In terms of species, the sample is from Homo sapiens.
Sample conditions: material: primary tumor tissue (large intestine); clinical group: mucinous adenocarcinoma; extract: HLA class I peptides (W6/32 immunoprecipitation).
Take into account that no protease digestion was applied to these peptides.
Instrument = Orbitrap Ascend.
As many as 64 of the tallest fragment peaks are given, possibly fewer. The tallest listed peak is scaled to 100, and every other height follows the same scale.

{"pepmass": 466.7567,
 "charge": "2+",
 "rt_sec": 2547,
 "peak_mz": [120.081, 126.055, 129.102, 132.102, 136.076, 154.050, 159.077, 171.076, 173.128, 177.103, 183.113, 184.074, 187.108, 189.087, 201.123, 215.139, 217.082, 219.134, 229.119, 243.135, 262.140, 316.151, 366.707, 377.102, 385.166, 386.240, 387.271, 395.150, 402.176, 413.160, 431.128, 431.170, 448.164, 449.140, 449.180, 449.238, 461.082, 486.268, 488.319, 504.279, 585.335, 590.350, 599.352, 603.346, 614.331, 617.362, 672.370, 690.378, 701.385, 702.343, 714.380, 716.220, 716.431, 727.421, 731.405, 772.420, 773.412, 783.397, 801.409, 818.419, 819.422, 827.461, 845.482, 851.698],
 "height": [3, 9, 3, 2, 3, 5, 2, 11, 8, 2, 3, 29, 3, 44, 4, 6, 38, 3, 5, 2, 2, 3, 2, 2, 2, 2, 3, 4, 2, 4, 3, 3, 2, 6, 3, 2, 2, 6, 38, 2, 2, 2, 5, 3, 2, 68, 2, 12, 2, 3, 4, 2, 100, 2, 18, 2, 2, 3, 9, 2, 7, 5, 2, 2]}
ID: SEVETRVI
Match probability: 0.99
Not ruled out: nothing close
Modifications: none; Formula: C39H69N11O15; Monoisotopic mass: 931.4975 Da; Precursor error: +1.5 ppm; Intensity explained: 63%; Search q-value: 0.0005; Residues the ladder does not order: S1-E2
Labelled peaks:
- 716.43: y6
- 617.36: y5
- 189.09: a2
- 217.08: b2
- 488.32: y4
- 801.41: b7
- 486.27: internal-VETR
- 599.35: y5-H2O
- 827.46: y7-H2O
- 229.12: internal-EV
- 201.12: internal-EV-CO
- 702.34: b6
- 387.27: y3
- 316.15: b3
- 783.40: b7-H2O
- 773.41: a7
- 132.10: y1